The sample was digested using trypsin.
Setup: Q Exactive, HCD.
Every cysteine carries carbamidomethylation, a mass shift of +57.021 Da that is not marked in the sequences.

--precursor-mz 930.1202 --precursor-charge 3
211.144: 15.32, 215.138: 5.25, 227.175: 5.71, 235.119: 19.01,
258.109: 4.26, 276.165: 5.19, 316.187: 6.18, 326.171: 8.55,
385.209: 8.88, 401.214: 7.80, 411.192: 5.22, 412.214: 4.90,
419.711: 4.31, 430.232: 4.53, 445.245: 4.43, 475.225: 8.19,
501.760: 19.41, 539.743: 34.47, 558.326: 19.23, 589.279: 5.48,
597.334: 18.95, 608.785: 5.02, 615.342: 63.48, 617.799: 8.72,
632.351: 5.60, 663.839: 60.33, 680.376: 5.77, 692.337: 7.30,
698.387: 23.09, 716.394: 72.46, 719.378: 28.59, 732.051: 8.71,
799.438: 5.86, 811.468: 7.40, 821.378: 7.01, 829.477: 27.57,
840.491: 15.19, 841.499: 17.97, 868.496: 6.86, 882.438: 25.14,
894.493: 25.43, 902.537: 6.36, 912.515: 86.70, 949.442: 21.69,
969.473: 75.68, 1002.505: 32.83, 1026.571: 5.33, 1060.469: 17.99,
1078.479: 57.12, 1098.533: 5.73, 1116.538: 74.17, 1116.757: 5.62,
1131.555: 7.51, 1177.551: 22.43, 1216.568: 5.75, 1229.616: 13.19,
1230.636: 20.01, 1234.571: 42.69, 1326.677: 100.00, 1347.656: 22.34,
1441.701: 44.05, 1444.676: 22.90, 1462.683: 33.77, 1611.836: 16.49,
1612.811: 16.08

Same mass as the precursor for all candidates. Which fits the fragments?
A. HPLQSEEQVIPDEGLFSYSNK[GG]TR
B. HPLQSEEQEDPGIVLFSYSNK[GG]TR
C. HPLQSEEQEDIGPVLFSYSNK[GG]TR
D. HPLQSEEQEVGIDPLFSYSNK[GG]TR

The answer is D, HPLQSEEQEVGIDPLFSYSNK[GG]TR. For the b and y ions, the match counts are 13 for A, 15 for B, 15 for C and 25 for D.

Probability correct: 99%
Interpreted peaks:
211.144: internal PL
235.119: b2
258.109: internal EQ
276.165: y2
326.171: internal IDP
385.209: internal VGID
411.192: b7++
445.245: internal PLFS
475.225: b8++
539.743: b9++
589.279: b10++
608.785: b11-H2O++
617.799: b11++
632.351: y4
663.839: y10++
692.337: b6
719.378: y5
821.378: b7
882.438: y6
949.442: b8
969.473: y7
1060.469: b9-H2O
1078.479: b9
1098.533: y8-H2O
1116.538: y8
1177.551: b10
1216.568: b11-H2O
1229.616: y9
1234.571: b11
1326.677: y10
1347.656: b12
1441.701: y11
1444.676: b13-H2O
1462.683: b13
1611.836: y13